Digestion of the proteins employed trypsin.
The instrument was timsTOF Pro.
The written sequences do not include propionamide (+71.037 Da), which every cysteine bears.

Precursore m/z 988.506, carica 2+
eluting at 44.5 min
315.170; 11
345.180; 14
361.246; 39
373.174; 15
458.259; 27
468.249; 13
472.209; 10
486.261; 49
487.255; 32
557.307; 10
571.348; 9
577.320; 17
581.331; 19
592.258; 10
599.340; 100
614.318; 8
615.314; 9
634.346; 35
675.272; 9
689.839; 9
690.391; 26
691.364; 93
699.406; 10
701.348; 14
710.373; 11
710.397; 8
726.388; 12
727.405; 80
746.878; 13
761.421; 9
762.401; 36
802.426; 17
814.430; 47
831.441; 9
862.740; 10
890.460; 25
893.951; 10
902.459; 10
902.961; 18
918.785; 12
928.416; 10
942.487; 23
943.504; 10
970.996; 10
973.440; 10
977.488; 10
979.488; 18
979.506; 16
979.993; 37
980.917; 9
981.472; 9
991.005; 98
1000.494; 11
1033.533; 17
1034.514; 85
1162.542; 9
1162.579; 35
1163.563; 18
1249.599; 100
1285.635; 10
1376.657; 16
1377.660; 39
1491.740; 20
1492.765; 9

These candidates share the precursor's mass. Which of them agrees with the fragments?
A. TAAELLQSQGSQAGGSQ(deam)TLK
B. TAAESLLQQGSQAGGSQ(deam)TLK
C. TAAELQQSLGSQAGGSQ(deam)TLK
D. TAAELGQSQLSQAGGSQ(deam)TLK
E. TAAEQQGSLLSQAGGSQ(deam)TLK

Answer: A, TAAELLQSQGSQAGGSQ(deam)TLK. For the b and y ions, the match counts are 20 for A, 15 for B, 15 for C, 12 for D and 11 for E.

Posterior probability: 95%
Identified fragments: [(345.180, "a4"), (361.246, "y3"), (373.174, "b4"), (458.259, "a5"), (468.249, "b5-H2O"), (486.261, "b5"), (571.348, "a6"), (577.320, "y5"), (581.331, "b6-H2O"), (599.340, "b6"), (634.346, "y6"), (691.364, "y7"), (699.406, "a7"), (710.373, "b7-NH3"), (727.405, "b7"), (762.401, "y8"), (802.426, "y16++"), (814.430, "b8"), (890.460, "y9"), (893.951, "y18-NH3++"), (902.459, "y18++"), (902.961, "y18++ M+1"), (942.487, "b9"), (977.488, "y10"), (979.488, "precursor-H2O++"), (979.993, "precursor-NH3++"), (1034.514, "y11"), (1162.579, "y12"), (1249.599, "y13"), (1285.635, "b13"), (1377.660, "y14")]